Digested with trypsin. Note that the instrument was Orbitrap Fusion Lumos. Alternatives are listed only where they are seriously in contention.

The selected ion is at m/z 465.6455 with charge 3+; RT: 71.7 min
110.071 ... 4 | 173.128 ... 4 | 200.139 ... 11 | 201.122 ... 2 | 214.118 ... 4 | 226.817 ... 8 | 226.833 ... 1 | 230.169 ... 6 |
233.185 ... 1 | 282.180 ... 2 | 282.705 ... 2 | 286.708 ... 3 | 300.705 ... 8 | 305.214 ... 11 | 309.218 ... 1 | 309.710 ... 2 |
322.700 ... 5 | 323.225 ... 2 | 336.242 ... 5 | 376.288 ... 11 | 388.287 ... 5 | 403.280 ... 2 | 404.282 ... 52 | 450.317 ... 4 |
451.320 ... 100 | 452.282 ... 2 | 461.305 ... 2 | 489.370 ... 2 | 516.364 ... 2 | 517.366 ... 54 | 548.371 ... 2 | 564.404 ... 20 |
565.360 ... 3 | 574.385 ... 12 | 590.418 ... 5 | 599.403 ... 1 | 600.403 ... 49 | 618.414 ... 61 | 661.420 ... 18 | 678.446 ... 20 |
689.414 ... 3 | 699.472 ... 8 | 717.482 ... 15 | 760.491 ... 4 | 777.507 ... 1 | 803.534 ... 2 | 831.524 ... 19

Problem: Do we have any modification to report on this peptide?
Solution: Yes, it is modified: a TMTpro tag on the N-terminus and a TMTpro tag on K7.

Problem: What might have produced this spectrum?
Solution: [+304.2071]-VLTVNIK[+304.2071]
Posterior probability: 0.99

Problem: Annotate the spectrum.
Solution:
173.128 internal-TV-CO
201.122 internal-TV
214.118 internal-VN
282.705 y2²⁺
305.214 intact tag
376.288 a1
404.282 b1
451.320 y1
489.370 a2
517.366 b2
564.404 y2
590.418 a3
600.403 b3-H2O
618.414 b3
661.420 y3-NH3
678.446 y3
699.472 b4-H2O
717.482 b4
760.491 y4-NH3
777.507 y4
803.534 a5
831.524 b5